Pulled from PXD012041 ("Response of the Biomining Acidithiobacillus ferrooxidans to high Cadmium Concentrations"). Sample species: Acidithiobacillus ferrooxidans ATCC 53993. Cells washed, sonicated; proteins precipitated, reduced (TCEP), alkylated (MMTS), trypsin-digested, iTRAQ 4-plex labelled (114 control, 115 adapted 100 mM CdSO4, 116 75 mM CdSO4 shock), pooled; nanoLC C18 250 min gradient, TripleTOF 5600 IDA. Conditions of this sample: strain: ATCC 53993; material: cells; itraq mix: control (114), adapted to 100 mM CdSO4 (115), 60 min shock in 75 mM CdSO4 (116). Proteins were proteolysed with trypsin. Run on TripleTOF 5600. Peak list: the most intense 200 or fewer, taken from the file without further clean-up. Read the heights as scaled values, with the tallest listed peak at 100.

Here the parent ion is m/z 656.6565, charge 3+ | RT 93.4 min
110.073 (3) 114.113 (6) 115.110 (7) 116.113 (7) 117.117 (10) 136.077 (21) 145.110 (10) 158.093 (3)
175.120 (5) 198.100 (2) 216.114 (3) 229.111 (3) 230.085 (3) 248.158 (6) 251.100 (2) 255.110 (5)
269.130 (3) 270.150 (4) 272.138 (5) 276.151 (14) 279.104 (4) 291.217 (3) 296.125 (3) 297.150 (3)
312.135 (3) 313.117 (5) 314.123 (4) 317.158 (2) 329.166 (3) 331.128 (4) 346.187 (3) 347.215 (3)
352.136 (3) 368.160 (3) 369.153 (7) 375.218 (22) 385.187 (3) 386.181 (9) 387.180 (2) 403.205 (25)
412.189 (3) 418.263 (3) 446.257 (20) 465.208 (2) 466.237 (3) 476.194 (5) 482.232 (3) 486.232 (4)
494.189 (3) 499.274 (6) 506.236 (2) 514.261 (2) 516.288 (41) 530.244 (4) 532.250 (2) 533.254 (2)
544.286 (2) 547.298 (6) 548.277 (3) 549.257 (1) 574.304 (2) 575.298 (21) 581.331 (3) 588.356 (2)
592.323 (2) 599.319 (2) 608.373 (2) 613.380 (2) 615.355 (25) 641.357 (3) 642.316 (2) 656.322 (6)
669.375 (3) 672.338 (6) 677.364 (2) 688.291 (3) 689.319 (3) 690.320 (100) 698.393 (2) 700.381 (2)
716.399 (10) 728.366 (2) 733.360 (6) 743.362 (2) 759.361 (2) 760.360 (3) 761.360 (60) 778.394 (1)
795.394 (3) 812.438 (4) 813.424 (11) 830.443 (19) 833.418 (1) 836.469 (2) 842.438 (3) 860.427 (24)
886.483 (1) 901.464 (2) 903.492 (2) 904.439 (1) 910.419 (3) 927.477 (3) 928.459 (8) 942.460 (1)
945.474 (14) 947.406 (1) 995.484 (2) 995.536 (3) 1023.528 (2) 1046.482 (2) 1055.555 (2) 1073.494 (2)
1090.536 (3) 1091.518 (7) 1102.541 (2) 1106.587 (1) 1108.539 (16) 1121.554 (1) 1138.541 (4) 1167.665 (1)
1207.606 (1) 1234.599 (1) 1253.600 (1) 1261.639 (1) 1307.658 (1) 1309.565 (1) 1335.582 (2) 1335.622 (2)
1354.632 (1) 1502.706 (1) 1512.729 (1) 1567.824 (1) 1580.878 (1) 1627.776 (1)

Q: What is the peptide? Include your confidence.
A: (itraq4)-MVAEDAVYDNTVLGGNR - secure

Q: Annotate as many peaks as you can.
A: 114.113 -> tag reporter; 115.110 -> tag reporter; 116.113 -> tag reporter; 117.117 -> tag reporter; 136.077 -> immonium Y; 145.110 -> intact tag; 158.093 -> y1-NH3; 175.120 -> y1; 248.158 -> a1; 272.138 -> y2-NH3; 276.151 -> b1; 313.117 -> int DNT-H2O; 331.128 -> int DNT; 346.187 -> y3; 375.218 -> b2; 386.181 -> y4-NH3; 387.180 -> y4-NH3 13C; 403.205 -> y4; 418.263 -> a3; 446.257 -> b3; 494.189 -> int YDNT; 516.288 -> y5; 575.298 -> b4; 615.355 -> y6; 690.320 -> b5; 698.393 -> y7-H2O; 716.399 -> y7; 743.362 -> b6-H2O; 761.360 -> b6; 812.438 -> y8-H2O; 813.424 -> y8-NH3; 830.443 -> y8; 860.427 -> b7; 927.477 -> y9-H2O; 928.459 -> y9-NH3; 945.474 -> y9; 1090.536 -> y10-H2O; 1091.518 -> y10-NH3; 1108.539 -> y10; 1138.541 -> b9; 1207.606 -> y11; 1261.639 -> y12-NH3; 1335.622 -> b11-H2O

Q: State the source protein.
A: Heterodisulfide reductase subunit B (DN052_09125, A0A2W1K1L8), residues 264 to 280.

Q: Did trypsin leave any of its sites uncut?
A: It has none.

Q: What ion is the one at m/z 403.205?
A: The ion at m/z 403.205 is y4, corresponding to the last 4 residues (GGNR), charge 1+.

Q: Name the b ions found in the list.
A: b1, b2, b3, b4, b5, b6, b7 and b9.